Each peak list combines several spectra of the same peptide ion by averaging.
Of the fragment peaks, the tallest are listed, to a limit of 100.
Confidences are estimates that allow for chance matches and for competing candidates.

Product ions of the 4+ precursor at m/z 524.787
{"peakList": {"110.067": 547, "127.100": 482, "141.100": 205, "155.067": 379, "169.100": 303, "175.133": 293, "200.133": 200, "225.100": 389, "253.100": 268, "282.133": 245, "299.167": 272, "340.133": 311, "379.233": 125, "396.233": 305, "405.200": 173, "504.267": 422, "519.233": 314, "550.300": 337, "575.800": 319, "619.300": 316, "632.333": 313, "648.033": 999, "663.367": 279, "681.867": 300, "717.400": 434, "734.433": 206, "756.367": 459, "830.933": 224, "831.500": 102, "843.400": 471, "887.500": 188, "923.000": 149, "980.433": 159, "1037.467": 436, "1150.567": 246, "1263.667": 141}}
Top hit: GPPALNIAVLLGHSHDVTER
Posterior probability: 99%
Formula: C92H150N28O28; Monoisotopic mass: 2095.1174 Da; Matched intensity: 70%; Backbone bonds with an ion: 16 of 19; Protein: Glutamate receptor ionotropic, NMDA 2A (Grin2a, Q00959); Protein positions: 30-49; Residues whose order the peaks leave open: G1-P2, T18-R20
Fragment annotation:
648.03: y18^3
843.40: y7
756.37: y6
1037.47: y9
717.40: y13^2
504.27: y4
225.10: HS internal
550.30: b6
575.80: y10^2
619.30: y5
519.23: y9^2
632.33: y11^2
169.10: PA internal
681.87: y12^2
663.37: b7
1150.57: y10
830.93: y15^2
734.43: b8
141.10: PA-CO internal
887.50: y16^2
405.20: y3
980.43: y8
923.00: y17^2
1263.67: y11
379.23: PPAL internal

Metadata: The origin of the sample is Rattus norvegicus. Acquired with CID fragmentation.